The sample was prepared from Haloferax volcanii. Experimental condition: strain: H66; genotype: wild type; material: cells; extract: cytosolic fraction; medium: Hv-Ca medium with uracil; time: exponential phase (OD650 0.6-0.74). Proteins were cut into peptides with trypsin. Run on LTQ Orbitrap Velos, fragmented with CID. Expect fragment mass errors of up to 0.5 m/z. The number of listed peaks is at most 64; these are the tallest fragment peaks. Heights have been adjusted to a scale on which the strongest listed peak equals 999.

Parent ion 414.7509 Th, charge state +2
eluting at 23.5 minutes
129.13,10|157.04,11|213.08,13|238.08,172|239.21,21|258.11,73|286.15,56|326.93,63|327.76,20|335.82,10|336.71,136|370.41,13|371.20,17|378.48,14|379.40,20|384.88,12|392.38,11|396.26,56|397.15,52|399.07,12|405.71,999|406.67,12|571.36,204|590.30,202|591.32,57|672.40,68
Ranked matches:
* GVTPIVSR (highly likely)
Formula: C36H65N11O11 | Calculated mass: 827.4865 Da | Share of listed intensity explained: 73% | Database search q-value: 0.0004
Matched peaks:
  238.08 y4++
  258.11 b3
  286.15 y5++
  336.71 y6++
  405.71 prec-H2O++
  571.36 y5
  672.40 y6